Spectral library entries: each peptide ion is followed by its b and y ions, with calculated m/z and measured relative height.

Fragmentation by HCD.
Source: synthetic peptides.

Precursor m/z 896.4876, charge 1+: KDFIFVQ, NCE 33
147.076 ... 39 y1+
244.129 ... 91 b2+
246.145 ... 23 y2+
391.198 ... 100 b3+
393.213 ... 9 y3+
504.282 ... 67 b4+
506.297 ... 2 y4+
651.350 ... 61 b5+
653.366 ... 2 y5+
750.419 ... 58 b6+

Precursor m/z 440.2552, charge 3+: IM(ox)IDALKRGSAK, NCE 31
147.113 ... 12 y1+
218.150 ... 2 y2+
261.127 ... 17 b2+
323.703 ... 1 y6++
362.203 ... 2 y4+
380.245 ... 3 y7++
415.764 ... 29 y8++
473.277 ... 37 y9++
518.305 ... 5 y5+
529.819 ... 100 y10++
603.337 ... 49 y11++
646.399 ... 6 y6+
759.484 ... 3 y7+
830.521 ... 5 y8+
945.548 ... 7 y9+

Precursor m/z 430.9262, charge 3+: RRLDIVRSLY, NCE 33
157.108 ... 5 b2++
182.081 ... 24 y1+
213.650 ... 1 b3++
271.164 ... 100 b4++
295.165 ... 2 y2+
313.210 ... 1 b2+
327.706 ... 3 b5++
377.240 ... 9 b6++
538.298 ... 3 y4+
637.367 ... 10 y5+
750.451 ... 14 y6+

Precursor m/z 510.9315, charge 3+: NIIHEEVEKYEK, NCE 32
147.113 ... 17 y1+
228.134 ... 21 b2+
276.155 ... 10 y2+
284.160 ... 2 y4++
341.218 ... 3 b3+
398.216 ... 4 y6++
439.219 ... 18 y3+
478.277 ... 2 b4+
527.259 ... 4 y8++
567.314 ... 13 y4+
595.788 ... 100 y9++
607.320 ... 2 b5+
652.330 ... 64 y10++
696.356 ... 12 y5+
708.872 ... 9 y11++
736.362 ... 6 b6+
795.425 ... 8 y6+
835.431 ... 2 b7+
924.467 ... 13 y7+
964.473 ... 2 b8+
1053.510 ... 33 y8+
1190.569 ... 2 y9+

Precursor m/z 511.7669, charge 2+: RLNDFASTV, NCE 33
118.086 ... 25 y1+
219.134 ... 41 y2+
250.135 ... 2 b4++
270.192 ... 2 b2+
306.166 ... 2 y3+
323.669 ... 5 b5++
359.188 ... 2 b6++
384.235 ... 5 b3+
402.704 ... 1 b7++
499.262 ... 100 b4+
646.331 ... 68 b5+
717.368 ... 88 b6+
804.400 ... 41 b7+
905.448 ... 17 b8+

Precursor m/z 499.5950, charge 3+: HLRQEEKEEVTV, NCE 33
110.071 ... 33 immonium H
118.086 ... 29 y1+
204.129 ... 1 b3++
219.134 ... 66 y2+
251.150 ... 16 b2+
268.159 ... 1 b4++
332.680 ... 5 b5++
397.201 ... 14 b6++
407.251 ... 5 b3+
461.249 ... 27 b7++
525.770 ... 38 b8++
535.310 ... 3 b4+
576.288 ... 26 y5+
590.291 ... 100 b9++
639.826 ... 47 b10++
664.353 ... 12 b5+
680.359 ... 3 y11++
690.349 ... 16 b11++
793.395 ... 20 b6+
921.490 ... 8 b7+
1050.533 ... 4 b8+
1179.575 ... 2 b9+

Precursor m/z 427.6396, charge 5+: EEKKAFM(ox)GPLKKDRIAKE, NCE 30
148.060 ... 52 y1+
276.155 ... 13 y2+
287.171 ... 6 y7+++
308.692 ... 16 y5++
329.870 ... 10 y8+++
347.193 ... 3 y3+
366.206 ... 19 y6++
399.915 ... 13 y10+++
418.922 ... 32 y11+++
430.253 ... 100 y7++
467.934 ... 19 y12+++
468.595 ... 6 b12+++
494.301 ... 74 y8++
516.957 ... 16 y13+++
540.636 ... 13 y14+++
550.843 ... 16 y9++
558.971 ... 6 b14+++
583.334 ... 13 y15+++
599.369 ... 16 y10++
620.345 ... 16 b16+++
627.880 ... 32 y11++
701.398 ... 10 y12++
731.405 ... 13 y6+
859.500 ... 13 y7+

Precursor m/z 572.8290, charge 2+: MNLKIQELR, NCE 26
175.119 ... 10 y1+
246.091 ... 72 b2+
288.203 ... 62 y2+
359.175 ... 32 b3+
393.745 ... 7 y6++
417.246 ... 8 y3+
450.287 ... 40 y7++
487.270 ... 7 b4+
507.309 ... 42 y8++
545.304 ... 61 y4+
600.354 ... 26 b5+
658.388 ... 100 y5+
728.412 ... 5 b6+
786.483 ... 69 y6+
857.455 ... 25 b7+
899.567 ... 41 y7+

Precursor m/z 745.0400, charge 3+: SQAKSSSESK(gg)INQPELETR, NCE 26
216.098 ... 4 b2+
276.167 ... 2 y2+
287.135 ... 2 b3+
372.698 ... 2 y6++
405.209 ... 1 y3+
567.773 ... 2 b10++
624.315 ... 5 b11++
681.336 ... 3 b12++
744.389 ... 24 y6+
745.366 ... 100 b13++
805.369 ... 2 b8+
858.413 ... 1 b15++
872.447 ... 5 y7+
892.401 ... 2 b9+
909.945 ... 2 y15++
973.993 ... 2 y16++
986.490 ... 12 y8+
1009.511 ... 2 y17++
1099.574 ... 4 y9+
1134.539 ... 1 b10+
1247.623 ... 1 b11+